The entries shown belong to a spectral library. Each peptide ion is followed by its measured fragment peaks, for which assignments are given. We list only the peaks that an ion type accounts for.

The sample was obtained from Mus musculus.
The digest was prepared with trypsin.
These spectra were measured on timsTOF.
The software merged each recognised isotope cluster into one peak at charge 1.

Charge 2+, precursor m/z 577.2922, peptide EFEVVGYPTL
84.045 , 14.2 (imm(E-H2O)) | 86.097 , 100.0 (imm(L/I)) | 102.055 , 32.7 (a1) | 120.081 , 50.9 (imm(F)) | 132.102 , 26.3 (y1) | 136.076 , 35.4 (imm(Y)) | 171.113 , 23.8 (internal PT-CO) | 171.149 , 3.1 (internal VV-CO) | 181.097 , 6.1 (internal PT-H2O) | 199.108 , 43.0 (internal PT) |
199.144 , 3.8 (internal VV) | 201.124 , 7.6 (internal EV-CO) | 215.139 , 8.0 (y2-H2O) | 229.118 , 11.0 (internal EV) | 233.149 , 19.8 (y2) | 249.123 , 32.0 (a2) | 256.165 , 3.2 (internal VVG) | 259.108 , 27.6 (b2-H2O) | 277.118 , 18.7 (b2) | 312.192 , 32.8 (y3-H2O) |
330.202 , 75.0 (y3) | 376.186 , 8.2 (internal FEV) | 388.150 , 28.6 (b3-H2O) | 406.161 , 16.3 (b3) | 487.217 , 9.3 (b4-H2O) | 505.230 , 5.9 (b4) | 532.276 , 4.7 (y5-H2O) | 643.306 , 3.9 (b6-H2O)
Match confidence: firm, 99%

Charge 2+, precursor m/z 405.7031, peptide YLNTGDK
74.061 , 2.3 (imm(T)) | 84.081 , 13.2 (imm(K-NH3)) | 86.097 , 48.1 (imm(L/I)) | 129.103 , 13.7 (y1-H2O) | 130.087 , 4.4 (y1-NH3) | 136.076 , 100.0 (imm(Y)) | 147.113 , 9.7 (y1) | 216.098 , 2.5 (internal NT) | 249.160 , 32.1 (a2) | 262.139 , 2.8 (y2) |
277.155 , 2.6 (b2) | 319.162 , 8.4 (y3) | 388.146 , 1.8 (internal NTGD) | 420.210 , 6.8 (y4) | 517.225 , 4.4 (y5-NH3) | 534.252 , 21.7 (y5) | 647.337 , 8.7 (y6)
Match confidence: firm, 99%